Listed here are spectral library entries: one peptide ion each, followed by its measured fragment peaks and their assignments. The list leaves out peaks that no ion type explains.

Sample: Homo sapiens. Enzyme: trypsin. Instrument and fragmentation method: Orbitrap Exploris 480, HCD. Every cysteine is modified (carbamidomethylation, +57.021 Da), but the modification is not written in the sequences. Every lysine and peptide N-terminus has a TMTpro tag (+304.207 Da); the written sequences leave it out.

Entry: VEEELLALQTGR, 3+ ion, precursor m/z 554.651
112.087	5	imm(R-NH3)
157.133	13	internal LA-CO
158.092	10	y1-NH3
159.076	2	internal TG
175.119	17	y1
185.128	9	internal LA
199.180	4	internal LL-CO
212.103	3	internal QT-H2O
215.114	5	y2-NH3
222.122	2	y4-H2O 2+
225.123	2	internal EL-H2O
227.175	3	internal LL
230.113	2	internal QT
232.140	7	y2
241.082	8	internal EE-H2O
242.150	6	internal LQ
243.134	2	internal EL
259.092	7	internal EE
298.213	2	internal LLA
305.214	15	tag ion
313.187	3	internal ALQ
316.161	7	y3-NH3
333.188	15	y3
376.288	6	a1
404.283	27	b1
414.234	2	internal ALQT
443.236	6	y4-H2O
444.220	8	y4-NH3
461.246	25	y4
505.331	3	a2
533.325	25	b2
574.331	36	y5
634.373	6	a3
645.368	63	y6
662.368	40	b3
758.451	30	y7
763.416	16	a4
773.400	2	b4-H2O
791.410	100	b4
871.534	5	y8
876.501	5	a5
904.494	35	b5
1017.581	2	b6
Probability correct: 0.99

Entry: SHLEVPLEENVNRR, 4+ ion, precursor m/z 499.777
110.071	100	imm(H)
112.087	11	imm(R-NH3)
157.108	4	y1-H2O
158.092	6	y1-NH3
175.119	36	y1
183.149	31	internal PL-CO
197.128	4	internal VP
211.144	15	internal PL
215.139	11	internal LE-CO
243.134	17	internal LE
256.151	5	b2-H2O 2+
265.156	49	b2 2+
305.214	26	tag ion
321.698	17	b3 2+
329.690	12	y5 2+
340.187	6	internal PLE
364.251	6	a1
386.219	32	b4 2+
392.246	47	b1
394.212	9	y6 2+
428.236	6	y3-NH3
435.753	6	b5 2+
458.733	7	y7 2+
511.295	10	b2-H2O
515.275	11	y8 2+
529.305	66	b2
554.794	3	y9-H2O 2+
555.288	15	y9-NH3 2+
563.801	82	y9 2+
613.336	19	y10 2+
641.343	7	y5-NH3
668.853	9	y11-H2O 2+
677.857	19	y11 2+
734.398	10	y12 2+
770.388	9	y6-NH3
771.426	7	b4
899.431	16	y7-NH3
916.454	4	y7
1012.515	11	y8-NH3
1109.570	9	y9-NH3
Probability correct: 0.99

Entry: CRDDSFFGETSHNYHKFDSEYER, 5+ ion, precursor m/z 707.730
110.071	100	imm(H)
112.087	6	imm(R-NH3)
120.081	37	imm(F)
136.076	11	imm(Y)
158.092	10	y1-NH3
175.119	44	y1
305.214	17	tag ion
368.690	5	b3 2+
426.204	23	b4 2+
467.225	9	y3
543.253	6	b6 2+
616.788	8	b7 2+
619.943	10	b13 3+
645.299	10	b8 2+
683.299	31	y5
689.352	13	y8 2+
689.852	13	y8 2+ M+1
709.820	20	b9 2+
751.338	7	b10-H2O 2+
757.882	16	y9 2+
760.344	13	b10 2+
768.359	4	y16 3+
794.855	16	b11-H2O 2+
798.327	10	y6
803.860	20	b11 2+
839.412	10	y10 2+
896.434	13	y11 2+
921.400	4	b5-NH3
929.414	5	b13 2+
945.395	21	y7
Probability correct: 0.99